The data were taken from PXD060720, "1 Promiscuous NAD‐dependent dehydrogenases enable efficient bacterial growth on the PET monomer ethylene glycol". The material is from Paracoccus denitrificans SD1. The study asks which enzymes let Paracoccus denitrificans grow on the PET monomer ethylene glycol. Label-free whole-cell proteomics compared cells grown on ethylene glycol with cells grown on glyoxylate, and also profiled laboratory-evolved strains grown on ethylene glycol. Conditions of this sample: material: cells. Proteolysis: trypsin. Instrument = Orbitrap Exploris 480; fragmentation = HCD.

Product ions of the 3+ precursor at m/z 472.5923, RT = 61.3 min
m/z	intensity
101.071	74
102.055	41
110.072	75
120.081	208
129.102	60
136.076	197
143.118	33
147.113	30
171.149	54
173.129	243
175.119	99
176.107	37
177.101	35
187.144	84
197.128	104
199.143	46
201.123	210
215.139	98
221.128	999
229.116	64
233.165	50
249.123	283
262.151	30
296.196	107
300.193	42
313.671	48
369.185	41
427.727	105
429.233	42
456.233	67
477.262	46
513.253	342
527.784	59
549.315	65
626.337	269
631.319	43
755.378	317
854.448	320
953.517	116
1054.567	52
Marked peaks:
* 175.119 = y1
* 262.151 = y2
* 456.233 = y4
* 513.253 = y5
* 626.337 = y6
* 313.671 = y6++
* 755.378 = y7
* 854.448 = y8
* 427.727 = y8++
* 953.517 = y9
* 477.262 = y9++
* 1054.567 = y10
* 527.784 = y10++
* 249.123 = b2
* 369.185 = y7-H2O++
* 221.128 = a2
* 171.149 = int VV-CO
* 173.129 = int TV-CO
* 187.144 = int IT-CO
* 197.128 = int IT-H2O
* 199.143 = int VV
* 201.123 = int TV
* 215.139 = int IT
* 300.193 = int TVV
* 429.233 = int TVVE
* 102.055 = immonium E
* 110.072 = immonium H
* 120.081 = immonium F
Putative peptide: TFITVVELGGHSR - 0.99
Elemental formula: C63H102N18O19 | Explained intensity: 85% | Bonds covered: 10 of 12 | From protein: Transcriptional regulator, LysR family (Pden_1020, A1B0T7) | Protein positions: 14-26 | Order taken from the database: T1-F2, G10-H11